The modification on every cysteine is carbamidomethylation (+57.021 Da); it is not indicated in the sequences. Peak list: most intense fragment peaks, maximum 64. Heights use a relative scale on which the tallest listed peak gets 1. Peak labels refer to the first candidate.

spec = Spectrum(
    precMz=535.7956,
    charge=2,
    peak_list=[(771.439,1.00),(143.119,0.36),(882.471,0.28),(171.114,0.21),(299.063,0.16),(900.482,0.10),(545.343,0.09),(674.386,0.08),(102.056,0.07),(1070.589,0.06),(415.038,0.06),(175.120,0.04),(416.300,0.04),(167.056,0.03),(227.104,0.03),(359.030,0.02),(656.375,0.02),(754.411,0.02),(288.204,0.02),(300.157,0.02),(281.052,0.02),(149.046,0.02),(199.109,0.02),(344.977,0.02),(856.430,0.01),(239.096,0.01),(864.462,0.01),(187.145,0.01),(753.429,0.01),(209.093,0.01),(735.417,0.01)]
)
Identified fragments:
y1: 175.120
y2: 288.204
y3: 416.300
y4: 545.343
y5: 674.386
y6: 771.439
y7: 900.482
b2: 171.114
b3: 300.157
y5-H2O: 656.375
y6-H2O: 753.429
y6-NH3: 754.411
y7-H2O: 882.471
a2: 143.119
parent: 1070.589
int(EP-CO): 199.109
int(EP-H2O): 209.093
int(EP): 227.104
Imm-E: 102.056
Sequences that fit:
1) GLEPEEKLR - 99%
Monoisotopic mass: 1069.5768 Da | Precursor mass error: -0.1 ppm | Share of listed intensity explained: 87% | Bond coverage: 7 of 8 | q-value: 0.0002 | Neutral mass: 1069.577 Da | Order taken from the database: G1-L2

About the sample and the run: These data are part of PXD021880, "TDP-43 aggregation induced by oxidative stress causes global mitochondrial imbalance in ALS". Species of origin: Mus musculus. Digest: trypsin. Analysis was carried out on Q Exactive HF. Charge deconvolution was applied to those fragments whose charge was readable.